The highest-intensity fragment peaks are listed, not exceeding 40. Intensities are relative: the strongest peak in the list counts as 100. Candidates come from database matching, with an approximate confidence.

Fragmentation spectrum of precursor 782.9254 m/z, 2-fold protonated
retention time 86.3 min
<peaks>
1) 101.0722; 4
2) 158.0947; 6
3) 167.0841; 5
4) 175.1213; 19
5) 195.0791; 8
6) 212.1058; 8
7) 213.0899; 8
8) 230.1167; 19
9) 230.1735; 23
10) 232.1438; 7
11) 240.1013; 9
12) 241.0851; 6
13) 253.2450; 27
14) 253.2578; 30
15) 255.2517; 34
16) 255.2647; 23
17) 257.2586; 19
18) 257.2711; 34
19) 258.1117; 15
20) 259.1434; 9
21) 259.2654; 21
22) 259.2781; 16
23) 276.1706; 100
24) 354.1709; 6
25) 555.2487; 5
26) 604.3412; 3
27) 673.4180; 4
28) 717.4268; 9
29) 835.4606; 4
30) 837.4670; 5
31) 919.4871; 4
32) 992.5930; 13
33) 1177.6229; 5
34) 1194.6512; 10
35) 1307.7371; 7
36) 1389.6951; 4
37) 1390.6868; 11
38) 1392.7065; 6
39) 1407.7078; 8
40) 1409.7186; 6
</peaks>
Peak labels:
175.1213 → y1
276.1706 → y2
992.5930 → y6
1194.6512 → y8
1307.7371 → y9
258.1117 → b2
158.0947 → y1-NH3
259.1434 → y2-NH3
1177.6229 → y8-NH3
240.1013 → b2-H2O
241.0851 → b2-NH3
354.1709 → b3-NH3
555.2487 → b5-H2O
101.0722 → a1
230.1167 → a2
604.3412 → int. K(+229.16)MD
673.4180 → int. SDLK(+229.16)
717.4268 → int. DLK(+229.16)M
230.1735 → tag ion
Sequence: QELSDLK(+229.16)MDTR (fairly confident)
Mods: a TMT 6/10/11-plex tag on K7 | Formula: C62[13C]4H114N17[15N]O23S | Theoretical neutral mass: 1563.8129 Da | Mass error: +14.9 ppm | Explained intensity: 49% | Cleavages seen: 5 of 10 | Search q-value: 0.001

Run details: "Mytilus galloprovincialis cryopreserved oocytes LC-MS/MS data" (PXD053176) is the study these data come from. The sample derives from Mytilus galloprovincialis. Experimental condition: material: oocytes; multiplexed conditions: seawater control, DMSO 1.5 M, ethylene glycol 1.5 M, each cryoprotectant with flash freezing or monitored slow freezing; fraction: 8. Proteolysis: trypsin. The spectra were recorded on LTQ Orbitrap Elite.